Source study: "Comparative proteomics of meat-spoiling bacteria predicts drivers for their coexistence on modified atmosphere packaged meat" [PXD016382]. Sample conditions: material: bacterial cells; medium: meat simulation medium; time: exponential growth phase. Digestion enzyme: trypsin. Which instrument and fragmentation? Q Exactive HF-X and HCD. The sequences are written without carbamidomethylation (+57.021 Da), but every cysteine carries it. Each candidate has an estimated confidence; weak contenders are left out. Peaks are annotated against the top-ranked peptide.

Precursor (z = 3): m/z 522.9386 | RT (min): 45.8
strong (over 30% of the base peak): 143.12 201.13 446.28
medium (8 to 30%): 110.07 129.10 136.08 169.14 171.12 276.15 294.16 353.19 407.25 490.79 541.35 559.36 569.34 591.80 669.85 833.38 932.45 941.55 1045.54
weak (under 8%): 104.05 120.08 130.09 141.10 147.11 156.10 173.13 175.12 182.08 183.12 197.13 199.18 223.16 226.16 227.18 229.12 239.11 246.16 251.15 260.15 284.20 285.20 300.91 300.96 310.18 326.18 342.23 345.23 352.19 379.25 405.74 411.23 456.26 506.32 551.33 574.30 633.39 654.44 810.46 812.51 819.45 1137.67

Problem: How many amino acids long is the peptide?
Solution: Residues: 14.

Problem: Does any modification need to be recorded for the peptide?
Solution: No.

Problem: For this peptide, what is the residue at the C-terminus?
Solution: K = lysine.

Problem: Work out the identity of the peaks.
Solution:
ion	m/z
a2	201.13
y1-H2O	129.10
int GVH	294.16
y10 2+	591.80
y8	932.45
y7	833.38
H immonium	110.07
int IGVH	407.25
y12 2+	669.85
Y immonium	136.08
y9	1045.54
y1	147.11
b2	229.12
y4	574.30
y2	310.18
y3	411.23
y1-NH3	130.09

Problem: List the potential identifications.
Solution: DIGVHLVGSDYTYK, very strong